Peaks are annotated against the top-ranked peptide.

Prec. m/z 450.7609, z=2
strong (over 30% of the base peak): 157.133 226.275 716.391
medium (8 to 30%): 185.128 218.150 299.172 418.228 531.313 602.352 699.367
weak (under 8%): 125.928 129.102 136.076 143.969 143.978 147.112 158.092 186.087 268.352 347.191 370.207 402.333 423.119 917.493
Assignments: 147.112 (y1) | 218.150 (y2) | 347.191 (y3) | 418.228 (y4) | 531.313 (y5) | 602.352 (y6) | 716.391 (y7) | 185.128 (b2) | 299.172 (b3) | 370.207 (b4) | 129.102 (y1-H2O) | 699.367 (y7-NH3) | 157.133 (a2) | 158.092 (internal NA-CO) | 186.087 (internal NA)
Best candidate: AINALAEAK
Match probability: 0.99
Explained intensity: 81%
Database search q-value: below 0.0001
Neutral mass: 899.507 Da
Order taken from the database: A1-I2

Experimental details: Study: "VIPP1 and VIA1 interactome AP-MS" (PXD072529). The study covers Synechocystis sp. PCC 6803 and Chlamydomonas reinhardtii. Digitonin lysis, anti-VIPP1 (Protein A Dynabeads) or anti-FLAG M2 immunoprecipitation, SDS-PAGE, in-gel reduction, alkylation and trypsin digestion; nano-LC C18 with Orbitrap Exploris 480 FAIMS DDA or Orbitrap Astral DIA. Sample details: extract: co-immunoprecipitation eluate, in-gel trypsin digest. Digestion: trypsin. Fragment ions were generated by HCD.